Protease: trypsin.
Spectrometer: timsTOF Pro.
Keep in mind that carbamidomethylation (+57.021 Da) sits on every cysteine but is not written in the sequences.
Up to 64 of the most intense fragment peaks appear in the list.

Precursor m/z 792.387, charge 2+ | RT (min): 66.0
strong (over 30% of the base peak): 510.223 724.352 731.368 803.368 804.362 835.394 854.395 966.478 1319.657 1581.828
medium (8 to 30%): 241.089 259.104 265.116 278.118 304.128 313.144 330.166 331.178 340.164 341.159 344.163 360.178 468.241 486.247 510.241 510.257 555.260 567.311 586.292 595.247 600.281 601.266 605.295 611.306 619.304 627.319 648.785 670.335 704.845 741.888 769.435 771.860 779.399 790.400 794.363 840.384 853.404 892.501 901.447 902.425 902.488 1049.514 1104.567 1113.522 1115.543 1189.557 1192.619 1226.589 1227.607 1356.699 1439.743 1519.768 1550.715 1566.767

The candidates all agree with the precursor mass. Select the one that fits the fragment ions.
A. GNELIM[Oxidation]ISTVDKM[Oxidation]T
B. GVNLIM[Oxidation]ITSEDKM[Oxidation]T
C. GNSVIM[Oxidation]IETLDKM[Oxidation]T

C, that is, GNSVIM[Oxidation]IETLDKM[Oxidation]T. A count of matched b and y ions gives 2 for A, 2 for B and 9 for C.

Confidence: 0.99
Fragment annotation: {"b3-18": 241.089, "b3": 259.104, "TLD internal": 330.166, "b4-18": 340.164, "y4": 510.223, "b6-18": 600.281, "b6-17": 601.266, "y5-18": 605.295, "y6": 724.352, "b7": 731.368, "y7-18": 835.394, "y7": 853.404, "y8": 966.478, "y9-64": 1049.514, "y9": 1113.522, "b11": 1189.557, "y10": 1226.589}